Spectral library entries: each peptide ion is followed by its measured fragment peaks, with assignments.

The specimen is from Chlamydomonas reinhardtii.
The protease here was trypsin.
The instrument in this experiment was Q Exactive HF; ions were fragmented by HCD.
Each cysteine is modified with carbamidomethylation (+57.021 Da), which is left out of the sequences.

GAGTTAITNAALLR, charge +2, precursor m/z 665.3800
(101.071 0.16) "a2"; (110.072 0.06); (113.071 0.07); (120.081 0.08); (129.066 0.21) "b2"; (129.102 0.09); (131.070 0.06); (131.082 0.23) "GT-CO internal"
(132.077 0.12); (133.061 0.34); (136.076 0.09); (141.066 0.09) "GT-H2O internal"; (147.102 0.23); (157.133 0.07); (158.092 0.09) "a3"; (159.077 0.18) "GT internal"
(173.092 0.10) "TA internal"; (175.119 0.28) "y1"; (183.149 0.07); (185.092 0.20); (185.165 0.11); (186.087 0.19) "b3"; (187.071 0.07); (187.145 0.06) "IT-CO internal"
(201.124 0.06); (204.098 0.06); (212.103 0.11) "AGT-H2O internal"; (213.086 0.13); (213.160 0.09); (215.139 0.08) "IT internal"; (224.103 0.08); (226.082 0.11)
(228.134 0.06); (230.114 0.95) "AGT internal"; (241.131 0.11); (242.113 0.23); (243.109 0.39); (269.124 0.19) "b4-H2O"; (287.134 0.15) "b4"; (288.203 0.09) "y2"
(295.141 0.08); (301.151 0.09); (313.150 0.10); (339.166 0.08); (352.162 0.11); (356.192 0.19); (370.170 0.19) "b5-H2O"; (397.183 0.06)
(401.289 0.09) "y3"; (423.200 0.20); (441.210 0.21) "b6-H2O"; (472.324 0.11) "y4"; (536.280 0.08); (543.360 0.11) "y5"; (554.293 0.08) "b7-H2O"; (657.405 0.26) "y6"
(658.400 0.09); (745.348 0.08); (758.452 1.00) "y7"; (871.537 0.72) "y8"; (942.575 0.55) "y9"; (944.559 0.07); (1043.623 0.45) "y10"; (1120.482 0.06)
Conf.: high, 99%

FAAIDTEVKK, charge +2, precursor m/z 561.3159
(115.087 0.04) "AA-CO internal"; (120.081 1.00) "F immonium"; (129.102 0.18) "y1-H2O"; (130.086 0.03) "y1-NH3"; (136.076 0.03); (141.102 0.02); (143.082 0.02) "AA internal"; (147.102 0.02)
(147.112 0.06) "y1"; (157.134 0.14) "AI-CO internal"; (175.119 0.03); (185.129 0.04) "AI internal"; (185.165 0.16); (186.125 0.02); (191.118 0.56) "a2"; (212.102 0.03)
(213.160 0.07); (219.113 0.56) "b2"; (228.135 0.02); (228.171 0.05) "VK internal"; (229.118 0.03) "ID internal"; (231.098 0.02) "TE internal"; (235.145 0.02); (244.165 0.02)
(245.129 0.02); (249.160 0.02); (257.197 0.03) "y2-H2O"; (270.145 0.02); (272.172 0.19); (275.208 0.13) "y2"; (290.150 0.22) "b3"; (300.155 0.03) "AID internal"
(328.115 0.04) "DTE-H2O internal"; (330.166 0.02) "IDT internal"; (331.199 0.05); (341.219 0.02); (346.125 0.06) "DTE internal"; (374.277 0.07) "y3"; (375.239 0.02); (416.742 0.03) "y7++"
(428.251 0.02); (445.194 0.04) "DTEV internal"; (452.264 0.04) "y8++"; (487.781 0.04) "y9++"; (503.320 0.02) "y4"; (512.237 0.03); (516.229 0.02); (530.242 0.04)
(558.278 0.02); (572.290 0.03); (604.368 0.10) "y5"; (629.314 0.03); (701.378 0.02) "y6-H2O"; (713.396 0.02); (719.393 0.23) "y6"; (746.340 0.07)
(775.425 0.02); (810.368 0.03); (832.477 0.14) "y7"; (885.501 0.02) "y8-H2O"; (903.515 0.25) "y8"; (909.433 0.02); (974.554 0.08) "y9"; (1143.573 0.02)
Conf.: high, 99%